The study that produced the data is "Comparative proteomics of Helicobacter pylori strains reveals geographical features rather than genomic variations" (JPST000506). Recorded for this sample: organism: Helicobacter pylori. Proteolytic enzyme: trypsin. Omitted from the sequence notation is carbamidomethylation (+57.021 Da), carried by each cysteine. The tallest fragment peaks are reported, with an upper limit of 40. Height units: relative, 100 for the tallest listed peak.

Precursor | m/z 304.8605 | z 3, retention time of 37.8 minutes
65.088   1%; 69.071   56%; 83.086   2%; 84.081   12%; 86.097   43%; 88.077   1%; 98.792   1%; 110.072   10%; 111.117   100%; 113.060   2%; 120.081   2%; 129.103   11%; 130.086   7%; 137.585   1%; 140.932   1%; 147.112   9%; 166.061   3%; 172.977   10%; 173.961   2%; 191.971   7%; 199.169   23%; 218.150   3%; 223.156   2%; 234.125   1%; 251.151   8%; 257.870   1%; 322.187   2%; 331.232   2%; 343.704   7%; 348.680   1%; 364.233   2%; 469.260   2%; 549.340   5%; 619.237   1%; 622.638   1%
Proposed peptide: ILHAFIAK
P(correct): 0.99
Runners-up: none found
PTMs: none
Chemical formula: C45H73N11O9
Monoisotopic mass: 911.5593 Da
Precursor error: +0.4 ppm
Matched intensity: 34%
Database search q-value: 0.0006
Protein: Uncharacterized RNA pseudouridine synthase HP_0745 (HP_0745, O25441)
Protein positions: 320-327
Taxon: Helicobacter pylori
Precursor neutral mass: 911.560 Da
Peak annotations:
- Imm-K-NH3, 84.081
- Imm-L/I, 86.097
- Imm-H, 110.072
- Imm-F, 120.081
- y1-H2O, 129.103
- y1-NH3, 130.086
- y1, 147.112
- y2, 218.150
- internal LHA, 322.187
- y3, 331.232
- y6(2+), 343.704
- b3, 364.233
- y5, 549.340